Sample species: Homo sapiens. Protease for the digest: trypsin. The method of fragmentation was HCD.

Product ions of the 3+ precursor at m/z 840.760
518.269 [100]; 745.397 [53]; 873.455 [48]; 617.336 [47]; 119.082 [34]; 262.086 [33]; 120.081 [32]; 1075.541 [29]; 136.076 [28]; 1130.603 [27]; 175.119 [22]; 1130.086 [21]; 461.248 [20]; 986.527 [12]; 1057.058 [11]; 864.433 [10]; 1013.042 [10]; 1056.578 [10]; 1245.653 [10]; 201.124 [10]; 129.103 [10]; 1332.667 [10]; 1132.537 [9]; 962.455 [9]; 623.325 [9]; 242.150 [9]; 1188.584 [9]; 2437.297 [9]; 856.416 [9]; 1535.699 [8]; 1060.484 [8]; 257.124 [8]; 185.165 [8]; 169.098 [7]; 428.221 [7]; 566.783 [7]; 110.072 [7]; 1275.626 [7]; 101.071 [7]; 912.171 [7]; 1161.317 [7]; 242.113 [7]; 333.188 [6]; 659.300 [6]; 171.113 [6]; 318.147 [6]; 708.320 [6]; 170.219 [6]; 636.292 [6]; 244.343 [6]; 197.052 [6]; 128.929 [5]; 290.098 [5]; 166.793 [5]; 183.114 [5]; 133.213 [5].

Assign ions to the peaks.
175.119 is y1 +R, 333.188 is y3 +SA, 461.248 is y5 +GA, 518.269 is y6 +G, 617.336 is y7 +V, 745.397 is y8 +Q, 873.455 is y9 +Q, 986.527 is y10 +L, 1188.584 is y12 +SD, 1275.626 is y13 +S, 1013.042 is y20++, 1056.578 is y21++ +S, 1130.086 is y22++ +F, 262.086 is b2 +TC(+57.02), 962.455 is b8, 1075.541 is b9 +I, 566.783 is b10++ +G, 1245.653 is b11 +L, 623.325 is b11++, 1332.667 is b12 +S, 856.416 is y9-NH3, 428.221 is y9-H2O++, 171.113 is internal IG, 183.114 is internal LS-H2O, 201.124 is internal LS, 242.150 is internal LQ, 257.124 is internal QQ, 290.098 is internal SSD, 101.071 is imm Q, 120.081 is imm F

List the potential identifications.
TC(+57.02)FSPNRVIGLSSDLQQVGGASAR (very high)